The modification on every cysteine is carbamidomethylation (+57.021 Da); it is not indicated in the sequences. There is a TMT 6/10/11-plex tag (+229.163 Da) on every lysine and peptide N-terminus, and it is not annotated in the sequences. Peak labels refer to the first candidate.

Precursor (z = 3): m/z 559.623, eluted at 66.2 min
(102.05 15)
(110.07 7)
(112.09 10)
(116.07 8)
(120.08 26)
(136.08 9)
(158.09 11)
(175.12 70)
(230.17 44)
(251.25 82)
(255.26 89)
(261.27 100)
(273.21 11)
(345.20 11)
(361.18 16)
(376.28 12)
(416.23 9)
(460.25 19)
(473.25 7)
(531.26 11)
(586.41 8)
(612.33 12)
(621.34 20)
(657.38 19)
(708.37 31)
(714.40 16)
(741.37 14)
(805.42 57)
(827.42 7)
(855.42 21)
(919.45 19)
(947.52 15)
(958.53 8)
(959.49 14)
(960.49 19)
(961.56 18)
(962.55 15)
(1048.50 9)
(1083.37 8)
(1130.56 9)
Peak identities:
175.12  y1
361.18  y3
621.34  y5
708.37  y6
805.42  y7
919.45  y8
1048.50  y9
345.20  b1
416.23  b2
473.25  b3
158.09  y1-NH3
612.33  b4-NH3
741.37  b5-NH3
855.42  b6-NH3
102.05  Imm-E
112.09  Imm-R-NH3
120.08  Imm-F
230.17  tag ion
Call: DAGRENPSFIGER [99%]
Modifications: only the fixed ones; Formula: C68[13C]4H114N21[15N]O24; Calculated monoisotopic mass: 1675.8481 Da; Intensity explained: 44%; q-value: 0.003; From protein: Transporter (MGAL_10B032290, A0A8B6HIQ2); Protein's organism: Mytilus galloprovincialis; Measured neutral mass: 1675.847 Da

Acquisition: Sample source (organism): Mytilus galloprovincialis. Sample conditions: run type: fraction series; material: gills; mixed conditions: control, solvent control (acetone) and TDCPP 10 µg/L at 7 and 28 days; extract: high pH reversed-phase peptide fraction; fraction: fraction 2. Digestion enzyme: trypsin. Data acquired on LTQ Orbitrap Elite.